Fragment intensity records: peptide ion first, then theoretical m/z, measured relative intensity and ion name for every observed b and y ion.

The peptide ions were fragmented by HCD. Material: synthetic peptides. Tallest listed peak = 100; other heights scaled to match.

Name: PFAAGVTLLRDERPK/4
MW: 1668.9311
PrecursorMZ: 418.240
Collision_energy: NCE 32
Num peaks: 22
147.113 4 y1
244.166 5 y2
245.128 17 b2
265.158 8 y4++
316.166 17 b3
376.556 2 y9+++
387.203 6 b4
400.267 2 y3
400.722 2 y6++
444.224 27 b5
457.264 38 y7++
513.806 48 y8++
513.808 48 b10++
529.309 15 y4
543.293 6 b6
564.330 100 y9++
613.864 5 y10++
642.375 12 y11++
644.336 3 y5
644.340 3 b7
677.894 12 y12++
713.412 4 y13++

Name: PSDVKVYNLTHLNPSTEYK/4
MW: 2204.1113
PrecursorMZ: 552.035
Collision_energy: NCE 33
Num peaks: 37
147.113 34 y1
185.092 14 b2
300.119 35 b3
310.176 59 y2
313.679 6 b6++
362.679 23 y6++
395.211 6 b7++
399.187 25 b4
418.887 9 b11+++
456.582 3 b12+++
494.596 50 b13+++
508.774 4 b9++
527.282 16 b5
540.266 12 y4
544.772 15 y9++
559.298 6 b10++
595.296 12 y10++
602.984 8 y15+++
626.351 11 b6
627.298 14 y5
627.828 29 b11++
636.007 12 y16+++
651.838 7 y11++
674.349 12 y17+++
684.370 16 b12++
703.360 44 y18+++
708.859 14 y12++
724.351 100 y6
741.391 30 b13++
790.391 38 y13++
833.433 5 b15++
838.394 34 y7
839.925 24 y14++
951.478 15 y8
1088.537 5 y9
1117.589 9 b10
1189.585 7 y10

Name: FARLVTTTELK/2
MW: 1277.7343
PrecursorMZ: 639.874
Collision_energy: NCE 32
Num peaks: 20
147.113 98 y1
219.113 2 b2
260.197 86 y2
294.187 3 b5++
375.214 4 b3
389.239 7 y3
445.758 3 b8++
488.298 2 b4
490.287 3 y4
510.280 5 b9++
587.366 9 b5
591.335 3 y5
688.414 8 b6
692.383 6 y6
789.462 10 b7
791.451 3 y7
890.509 14 b8
904.535 5 y8
1019.552 100 b9
1132.636 21 b10